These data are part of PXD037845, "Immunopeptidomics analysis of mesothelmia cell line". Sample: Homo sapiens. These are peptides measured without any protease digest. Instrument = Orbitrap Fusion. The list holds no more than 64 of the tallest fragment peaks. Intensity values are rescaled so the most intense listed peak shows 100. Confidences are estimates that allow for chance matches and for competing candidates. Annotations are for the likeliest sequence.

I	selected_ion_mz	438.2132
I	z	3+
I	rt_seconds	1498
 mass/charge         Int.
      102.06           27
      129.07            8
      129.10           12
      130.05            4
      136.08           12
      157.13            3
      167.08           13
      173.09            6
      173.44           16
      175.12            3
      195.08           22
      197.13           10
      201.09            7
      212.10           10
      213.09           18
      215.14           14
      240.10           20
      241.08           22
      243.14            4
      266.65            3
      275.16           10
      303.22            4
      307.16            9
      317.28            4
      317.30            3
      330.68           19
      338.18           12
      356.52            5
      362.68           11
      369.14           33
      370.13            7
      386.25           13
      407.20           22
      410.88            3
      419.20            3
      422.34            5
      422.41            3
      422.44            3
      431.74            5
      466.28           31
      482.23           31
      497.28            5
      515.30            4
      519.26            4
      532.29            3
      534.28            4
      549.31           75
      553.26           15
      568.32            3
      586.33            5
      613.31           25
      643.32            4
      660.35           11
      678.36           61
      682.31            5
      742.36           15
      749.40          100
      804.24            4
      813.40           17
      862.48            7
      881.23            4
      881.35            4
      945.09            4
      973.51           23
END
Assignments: 338.18 = y2, 466.28 = y3, 613.31 = y4, 307.16 = y4 2+, 742.36 = y5, 813.40 = y6, 407.20 = y6 2+, 549.31 = y4-CH4SO, 275.16 = y4-CH4SO 2+, 678.36 = y5-CH4SO, 362.68 = y5-H2O 2+, 749.40 = y6-CH4SO, 862.48 = y7-CH4SO, 519.26 = y8-H2O 2+, 240.10 = b2-H2O, 241.08 = b2-NH3, 369.14 = b3-H2O, 370.13 = b3-NH3, 482.23 = b4-H2O, 553.26 = b5-H2O, 682.31 = b6-H2O, 102.06 = imm. E, 136.08 = imm. Y
Assignment: QEELAEM[Oxidation]KRY, 99%
PTMs: oxidation on M7
Monoisotopic mass: 1311.6129 Da
Intensity explained: 65%
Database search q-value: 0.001
From protein: Ankycorbin (RAI14, Q9P0K7)
Position in protein: 860-869
Neutral mass: 1311.618 Da
Residues whose order the peaks leave open: Q1-L4, R9-Y10